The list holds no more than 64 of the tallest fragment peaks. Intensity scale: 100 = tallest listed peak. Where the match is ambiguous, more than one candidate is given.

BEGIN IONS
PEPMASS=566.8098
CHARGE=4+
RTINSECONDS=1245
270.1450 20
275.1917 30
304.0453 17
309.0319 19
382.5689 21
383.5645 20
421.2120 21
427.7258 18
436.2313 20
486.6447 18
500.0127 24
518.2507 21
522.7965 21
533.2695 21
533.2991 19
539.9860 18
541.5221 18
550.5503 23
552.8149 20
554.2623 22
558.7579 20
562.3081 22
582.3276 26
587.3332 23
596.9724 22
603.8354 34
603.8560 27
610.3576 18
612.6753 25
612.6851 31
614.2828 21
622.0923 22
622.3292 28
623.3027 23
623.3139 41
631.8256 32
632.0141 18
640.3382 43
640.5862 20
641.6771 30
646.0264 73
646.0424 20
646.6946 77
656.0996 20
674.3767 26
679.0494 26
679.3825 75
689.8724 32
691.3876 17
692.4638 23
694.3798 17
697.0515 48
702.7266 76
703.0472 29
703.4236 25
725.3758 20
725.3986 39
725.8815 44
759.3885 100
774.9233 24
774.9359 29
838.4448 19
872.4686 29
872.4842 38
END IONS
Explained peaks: y5 (622.3292); y6 (759.3885); y7 (872.4686); y11^2 (640.3382); y12^2 (689.8724); y13^2 (725.3986); y14^2 (774.9233); y18^3 (646.0264); y19^3 (679.0494); y20^3 (702.7266); y11-17^2 (631.8256); prec-18^4 (562.3081)
Putative peptide: GTAVTSAKVAVNGVHLHYQRVG
Posterior probability: 90%
Modified residues: none
Chemical formula: C99H162N32O29
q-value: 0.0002
Taxon: Mus musculus
Neutral mass: 2263.210 Da

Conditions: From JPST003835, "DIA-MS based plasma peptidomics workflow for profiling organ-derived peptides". The sample was sourced from Mus musculus. Recorded for this sample: material: liver; extract: endogenous peptide extract. Keep in mind that nobody digested this sample with a protease before measuring it. MS used: timsTOF HT.